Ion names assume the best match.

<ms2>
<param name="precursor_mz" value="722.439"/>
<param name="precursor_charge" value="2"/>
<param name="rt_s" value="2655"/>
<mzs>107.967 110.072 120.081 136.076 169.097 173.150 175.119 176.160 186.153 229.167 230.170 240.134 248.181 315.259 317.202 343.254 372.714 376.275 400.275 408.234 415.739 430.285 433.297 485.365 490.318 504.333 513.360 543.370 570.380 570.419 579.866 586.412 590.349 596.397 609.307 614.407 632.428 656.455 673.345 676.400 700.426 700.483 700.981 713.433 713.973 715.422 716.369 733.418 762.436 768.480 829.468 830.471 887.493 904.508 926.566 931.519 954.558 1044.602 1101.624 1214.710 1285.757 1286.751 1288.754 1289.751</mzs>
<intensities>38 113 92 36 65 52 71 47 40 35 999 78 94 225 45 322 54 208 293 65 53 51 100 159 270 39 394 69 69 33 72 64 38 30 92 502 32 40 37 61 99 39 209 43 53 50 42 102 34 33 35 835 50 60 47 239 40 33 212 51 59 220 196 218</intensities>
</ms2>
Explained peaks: 230.17 tag ion, 315.26 a1, 343.25 b1, 376.28 y1, 400.28 b2, 415.74 y6(2+), 433.30 y2, 485.37 a3, 490.32 y3, 513.36 b3, 586.41 a4, 596.40 b4-H2O, 614.41 b4, 676.40 y4, 713.43 p-H2O(2+), 733.42 y5, 768.48 b6, 830.47 y6, 926.57 a7, 931.52 y7, 954.56 b7, 1044.60 y8, 1101.62 y9
Ranking:
1. [+229.1629]-IGITPGWGGK[+229.1629] (confident, 99%)
Molecular formula: C62[13C]8H112N14[15N]2O16 | Backbone bonds with an ion: 9 of 9 | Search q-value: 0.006 | Specificity: one end was not made by the enzyme

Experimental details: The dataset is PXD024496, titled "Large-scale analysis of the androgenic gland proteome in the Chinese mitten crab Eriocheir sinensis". The specimen is from Eriocheir sinensis. Sample conditions: material: androgenic gland. The enzyme used for digestion was trypsin. Note that the data were acquired on Q Exactive HF with HCD fragmentation.